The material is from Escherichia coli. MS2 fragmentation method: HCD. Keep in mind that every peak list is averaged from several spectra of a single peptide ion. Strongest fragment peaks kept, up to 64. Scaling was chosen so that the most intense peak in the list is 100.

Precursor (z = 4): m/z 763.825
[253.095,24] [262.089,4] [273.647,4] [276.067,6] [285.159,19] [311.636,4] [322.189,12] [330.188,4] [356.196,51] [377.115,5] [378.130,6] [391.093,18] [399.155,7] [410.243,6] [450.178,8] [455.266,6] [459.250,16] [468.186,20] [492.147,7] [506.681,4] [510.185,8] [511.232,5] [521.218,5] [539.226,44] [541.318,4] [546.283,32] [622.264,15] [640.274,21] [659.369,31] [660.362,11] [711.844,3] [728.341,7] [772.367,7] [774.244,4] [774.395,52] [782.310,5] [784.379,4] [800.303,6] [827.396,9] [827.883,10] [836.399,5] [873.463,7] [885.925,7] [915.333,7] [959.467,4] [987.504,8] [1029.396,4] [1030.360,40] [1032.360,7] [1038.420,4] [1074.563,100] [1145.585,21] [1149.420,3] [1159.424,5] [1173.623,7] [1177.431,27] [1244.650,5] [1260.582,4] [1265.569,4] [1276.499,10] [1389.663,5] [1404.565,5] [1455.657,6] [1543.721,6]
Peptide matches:
- HDGSAATC(cam)DDFVQAM(cam)EDASNVDLSHFR, 0.98
Calculated monoisotopic mass: 3051.2723 Da
Matched intensity: 61%
Stretches of unproven order: H1-D2, G3-A5, A14-M15, E16-D17, A18-S19, F26-R27
Fragment annotation:
ion	m/z
b2	253.095
internal TC(cam)	262.089
y4^2	273.647
internal C(cam)D	276.067
b7-18^2	311.636
y2	322.189
y5^2	330.188
internal TC(cam)D	377.115
internal DDF	378.130
internal C(cam)DD	391.093
b5-18	450.178
y3	459.250
b5	468.186
internal TC(cam)DD	492.147
b10-18^2	506.681
a6	511.232
b6-18	521.218
b6	539.226
y4	546.283
b7-18	622.264
b7	640.274
y5	659.369
y5 13C	660.362
y6	774.395
b8	800.303
y7	873.463
b9	915.333
y8	987.504
b10	1030.360
y10	1145.585
b11-18	1159.424
b11	1177.431
b12	1276.499
y12	1389.663
b13	1404.565